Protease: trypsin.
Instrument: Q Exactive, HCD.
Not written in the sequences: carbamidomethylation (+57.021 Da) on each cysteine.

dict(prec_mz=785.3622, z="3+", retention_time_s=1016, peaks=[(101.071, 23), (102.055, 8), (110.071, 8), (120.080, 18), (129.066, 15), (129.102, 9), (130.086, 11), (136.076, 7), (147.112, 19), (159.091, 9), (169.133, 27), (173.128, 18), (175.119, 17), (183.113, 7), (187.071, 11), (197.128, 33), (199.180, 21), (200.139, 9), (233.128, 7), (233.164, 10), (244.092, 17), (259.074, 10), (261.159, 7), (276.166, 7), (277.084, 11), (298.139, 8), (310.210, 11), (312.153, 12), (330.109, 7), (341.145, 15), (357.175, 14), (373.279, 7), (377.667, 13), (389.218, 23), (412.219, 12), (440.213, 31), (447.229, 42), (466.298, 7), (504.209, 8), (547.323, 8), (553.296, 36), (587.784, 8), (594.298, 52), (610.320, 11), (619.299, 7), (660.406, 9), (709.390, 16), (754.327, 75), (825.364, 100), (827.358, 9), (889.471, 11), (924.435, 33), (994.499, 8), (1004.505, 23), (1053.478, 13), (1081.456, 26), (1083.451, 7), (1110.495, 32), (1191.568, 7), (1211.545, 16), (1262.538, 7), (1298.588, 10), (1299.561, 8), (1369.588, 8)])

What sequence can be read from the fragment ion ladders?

The precursor at m/z 785.3622 with charge 3+ has a neutral mass of 2353.065 Da.

Reading from the C-terminal end, the y series starts at water plus a proton (19.018):
y1 175.119: +156.101 = R
y2 276.166: +101.047 = T
y4 447.229: +171.063 = a gap, perhaps G + N
y5 594.298: +147.069 = F
y6 754.327: +160.029 = C(+57.02)
y7 825.364: +71.037 = A
y8 924.435: +99.071 = V
y9 1053.478: +129.043 = E
y10 1110.495: +57.017 = G
y11 1211.545: +101.050 = T
y12 1298.588: +87.043 = S
The gap from the last y ion to the whole peptide (MH+) is 1055.48, which corresponds to an unread stretch

Series: b; read from: N-terminus; start: a proton (1.007):
b(n) 129.066: +128.059 = a gap, perhaps Q, or A + G
b(n) 244.092: +115.026 = D
b(n) 341.145: +97.053 = P
b(n) 440.213: +99.068 = V
b(n) 553.296: +113.083 = L/I
b(n) 610.320: +57.024 = G
b(n) 709.390: +99.070 = V

Joining the ladders at b 709.390 and y 1298.588: 347.10 = an unread stretch

What the steps support is [gap 128.059]DPVLGV[gap 347.10]STGEVACF[gap 171.063]TR; they leave the rest open. L stands for leucine or isoleucine, which have the same mass.

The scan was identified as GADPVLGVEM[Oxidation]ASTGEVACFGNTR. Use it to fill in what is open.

GA weighs 128.059, for the gap of 128.059.
EM[Oxidation]A weighs 347.115, for the gap of 347.10.
GN weighs 171.064, for the gap of 171.063.
Total: 2353.068 Da calculated, 2353.065 Da from the precursor.

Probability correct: 99%
Marked peaks:
- 175.119: y1
- 276.166: y2
- 447.229: y4
- 594.298: y5
- 754.327: y6
- 377.667: y6^2
- 825.364: y7
- 924.435: y8
- 1053.478: y9
- 1110.495: y10
- 1211.545: y11
- 1298.588: y12
- 129.066: b2
- 244.092: b3
- 341.145: b4
- 440.213: b5
- 553.296: b6
- 610.320: b7
- 709.390: b8
- 101.071: a2
- 412.219: a5
- 169.133: int. PV-CO
- 187.071: int. AD
- 197.128: int. PV
- 259.074: int. EM[Oxidation]-H2O
- 277.084: int. EM[Oxidation]
- 310.210: int. PVL
- 312.153: int. DPV
- 357.175: int. GEVA
- 466.298: int. PVLGV
- 102.055: imm(E)
- 120.080: imm(F)